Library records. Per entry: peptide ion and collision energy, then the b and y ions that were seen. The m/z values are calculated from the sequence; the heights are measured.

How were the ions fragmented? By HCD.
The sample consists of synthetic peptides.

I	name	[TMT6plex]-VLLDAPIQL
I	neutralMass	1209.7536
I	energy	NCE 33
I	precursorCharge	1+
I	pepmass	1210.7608
m/z  I(rel)  Ion
670.434  100  b4
741.471  55  b5
442.323  26  b2
329.239  22  b1
555.407  19  b3
951.608  11  b7
838.524  10  b6
470.297  8  y4
1079.666  8  b8
260.160  5  y2
541.334  3  y5
END

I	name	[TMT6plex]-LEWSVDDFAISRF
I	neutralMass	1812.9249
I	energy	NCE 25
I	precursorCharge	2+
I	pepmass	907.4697
m/z  I(rel)  Ion
740.409  100  y6
1074.531  80  b7
855.436  58  y7
959.504  51  b6
824.930  44  b12^2+
472.297  37  b2
343.254  30  b1
1342.643  18  y11
1292.636  13  b9
1156.563  12  y10
658.376  11  b3
745.408  10  b4
1471.685  10  y12
409.219  8  y3
1405.720  8  b10
970.463  6  y8
END

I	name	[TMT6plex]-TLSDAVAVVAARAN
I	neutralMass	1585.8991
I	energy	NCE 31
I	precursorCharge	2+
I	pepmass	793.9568
m/z  I(rel)  Ion
646.361  100  b4
692.411  83  b12^2+
331.218  50  b1
727.930  50  b13^2+
941.553  50  y10
444.302  33  b2
717.398  33  b5
771.447  33  y8
816.466  33  b6
887.504  33  b7
531.334  17  b3
986.572  17  b8
1143.612  17  y12
END

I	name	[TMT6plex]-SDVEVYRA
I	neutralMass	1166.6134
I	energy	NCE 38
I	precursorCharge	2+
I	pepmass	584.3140
m/z  I(rel)  Ion
660.340  100  b4
759.409  68  b5
432.229  56  b2
736.399  45  y6
539.790  31  b7^2+
508.288  27  y4
531.298  23  b3
922.472  13  b6
851.426  11  y7
317.202  10  b1
246.156  9  y2
409.219  5  y3
END

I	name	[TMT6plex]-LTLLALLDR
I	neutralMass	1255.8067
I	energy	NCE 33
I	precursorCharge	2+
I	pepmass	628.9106
m/z  I(rel)  Ion
175.119  100  y1
741.507  29  b5
343.254  28  b1
1082.702  27  b8
914.567  20  y8
670.470  19  b4
854.591  18  b6
557.386  13  b3
444.302  11  b2
587.351  9  y5
700.435  8  y6
813.519  6  y7
967.675  5  b7
290.146  4  y2
403.230  3  y3
516.314  3  y4
END

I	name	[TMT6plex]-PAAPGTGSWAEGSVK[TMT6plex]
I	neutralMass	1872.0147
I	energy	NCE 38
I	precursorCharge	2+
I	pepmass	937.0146
m/z  I(rel)  Ion
469.297  100  b3
398.260  99  b2
376.276  47  y1
619.398  37  y4
1404.732  27  y12
819.477  18  y6
748.440  17  y5
475.344  14  y2
562.376  10  y3
868.473  8  b8
724.419  7  b6
1005.557  7  y7
1149.610  7  y9
623.371  6  b5
1054.552  5  b9
702.870  4  y12^2+
781.441  4  b7
1125.589  4  b10
1254.632  4  b11
1307.679  4  y11
1475.769  4  y13
327.223  3  b1
1092.589  3  y8
566.350  2  b4
1311.653  2  b12
1398.685  2  b13
END

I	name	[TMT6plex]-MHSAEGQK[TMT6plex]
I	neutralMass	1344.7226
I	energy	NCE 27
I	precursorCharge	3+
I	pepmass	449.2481
m/z  I(rel)  Ion
561.356  100  y3
393.194  95  b5^2+
376.276  72  y1
328.673  68  b4^2+
293.154  67  b3^2+
690.398  52  y4
421.705  41  b6^2+
504.334  27  y2
249.638  26  b2^2+
498.270  26  b2
656.339  22  b4
585.302  18  b3
485.734  16  b7^2+
761.435  11  y5
785.381  11  b5
END

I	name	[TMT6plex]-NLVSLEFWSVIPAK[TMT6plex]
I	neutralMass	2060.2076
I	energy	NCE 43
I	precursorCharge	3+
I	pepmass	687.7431
m/z  I(rel)  Ion
544.366  100  y3
376.276  53  y1
885.524  51  b6
556.366  26  b3
643.398  22  b4
447.313  17  y2
457.297  16  b2
756.482  16  b5
272.686  15  y3^2+
1032.593  15  b7
657.450  14  y4
344.213  8  b1
END

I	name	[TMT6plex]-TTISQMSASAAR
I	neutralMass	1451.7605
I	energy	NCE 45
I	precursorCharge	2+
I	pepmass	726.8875
m/z  I(rel)  Ion
175.119  100  y1
432.266  61  b2
760.440  50  b5
331.218  45  b1
545.350  42  b3
632.382  35  b4
908.425  17  y9
246.156  12  y2
475.262  12  y5
562.294  12  y6
317.193  11  y3
693.335  11  y7
891.481  11  b6
404.225  9  y4
821.393  6  y8
978.513  6  b7
1122.557  6  y11
1021.510  5  y10
1278.656  4  b11
1049.550  2  b8
END

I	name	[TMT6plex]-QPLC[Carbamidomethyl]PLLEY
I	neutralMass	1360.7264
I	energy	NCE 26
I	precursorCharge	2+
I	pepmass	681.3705
m/z  I(rel)  Ion
728.396  100  b4
938.533  71  b6
1051.617  48  b7
568.366  19  b3
358.229  9  b1
634.345  8  y5
1180.660  7  b8
311.124  6  y2
182.081  5  y1
424.208  4  y3
END